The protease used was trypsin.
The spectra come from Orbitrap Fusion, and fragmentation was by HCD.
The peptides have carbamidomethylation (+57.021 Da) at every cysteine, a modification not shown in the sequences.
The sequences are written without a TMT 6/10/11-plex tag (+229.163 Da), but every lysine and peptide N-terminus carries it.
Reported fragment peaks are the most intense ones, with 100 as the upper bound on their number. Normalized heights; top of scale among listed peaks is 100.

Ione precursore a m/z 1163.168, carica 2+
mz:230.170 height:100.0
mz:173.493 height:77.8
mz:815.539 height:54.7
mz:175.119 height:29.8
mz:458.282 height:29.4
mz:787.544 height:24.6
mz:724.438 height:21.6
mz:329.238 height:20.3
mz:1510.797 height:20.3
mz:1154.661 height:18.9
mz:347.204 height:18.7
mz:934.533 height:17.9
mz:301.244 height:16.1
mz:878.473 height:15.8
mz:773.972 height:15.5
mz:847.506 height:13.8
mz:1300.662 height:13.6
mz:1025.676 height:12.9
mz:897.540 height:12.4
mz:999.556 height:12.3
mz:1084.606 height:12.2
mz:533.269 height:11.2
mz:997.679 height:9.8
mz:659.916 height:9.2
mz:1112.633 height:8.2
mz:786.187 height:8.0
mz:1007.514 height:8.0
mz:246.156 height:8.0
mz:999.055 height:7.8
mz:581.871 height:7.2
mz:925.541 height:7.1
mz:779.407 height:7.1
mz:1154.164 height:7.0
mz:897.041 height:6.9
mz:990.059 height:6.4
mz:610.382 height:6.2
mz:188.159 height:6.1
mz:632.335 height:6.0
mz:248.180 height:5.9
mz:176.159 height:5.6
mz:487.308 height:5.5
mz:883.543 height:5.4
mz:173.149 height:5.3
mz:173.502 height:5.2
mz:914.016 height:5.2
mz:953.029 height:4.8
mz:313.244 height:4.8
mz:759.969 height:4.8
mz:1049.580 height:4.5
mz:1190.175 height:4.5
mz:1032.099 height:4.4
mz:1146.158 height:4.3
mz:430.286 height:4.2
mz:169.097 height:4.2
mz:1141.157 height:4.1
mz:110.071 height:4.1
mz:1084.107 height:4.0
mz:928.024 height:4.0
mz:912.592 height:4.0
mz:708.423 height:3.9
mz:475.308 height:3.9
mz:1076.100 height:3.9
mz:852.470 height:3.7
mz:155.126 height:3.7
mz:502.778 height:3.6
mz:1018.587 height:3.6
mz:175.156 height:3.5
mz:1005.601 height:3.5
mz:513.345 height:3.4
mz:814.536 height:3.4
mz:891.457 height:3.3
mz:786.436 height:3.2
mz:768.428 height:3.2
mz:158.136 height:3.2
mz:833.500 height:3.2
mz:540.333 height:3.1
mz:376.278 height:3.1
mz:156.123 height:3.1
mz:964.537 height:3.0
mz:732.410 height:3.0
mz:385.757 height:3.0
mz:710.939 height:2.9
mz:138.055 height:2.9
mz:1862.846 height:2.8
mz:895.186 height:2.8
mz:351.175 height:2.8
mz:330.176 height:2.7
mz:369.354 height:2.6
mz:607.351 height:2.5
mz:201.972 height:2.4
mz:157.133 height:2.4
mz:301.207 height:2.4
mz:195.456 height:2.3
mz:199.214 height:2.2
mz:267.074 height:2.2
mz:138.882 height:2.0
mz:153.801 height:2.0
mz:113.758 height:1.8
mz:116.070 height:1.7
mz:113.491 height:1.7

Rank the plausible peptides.
VEKPLHGVEVFVGETAR (prob. 0.99)

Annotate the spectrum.
Imm-H	110.071
y1	175.119
intact tag	230.170
y2	246.156
a1	301.244
b1	329.238
y3-NH3	330.176
y3	347.204
a2	430.286
b2	458.282
internal EK	487.308
y5	533.269
y6	632.335
b8^2+	659.916
b9^2+	724.438
b10^2+	773.972
y7	779.407
a3	787.544
b3	815.539
b11^2+	847.506
y8	878.473
b12^2+	897.041
b12^2+ iso1	897.540
b4	912.592
y15^2+	934.533
a5	997.679
y16^2+	999.055
y16^2+ iso1	999.556
y9	1007.514
b5	1025.676
parent-H2O^2+	1154.164
parent-NH3^2+	1154.661
y12	1300.662
y14	1510.797

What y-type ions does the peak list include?
y1, y2, y3, y5, y6, y7, y8, y9, y12, y14, y15 and y16.

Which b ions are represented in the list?
b1, b2, b3, b4, b5, b8, b9, b10, b11 and b12.

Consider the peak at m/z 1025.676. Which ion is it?
The peak at m/z 1025.676 is the ion b5, which here means the first 5 residues (VEKPL), charge 1+.

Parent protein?
Titin (A0A480SN35), residues 6528 to 6544 (not unique: other genes encoding it, 18).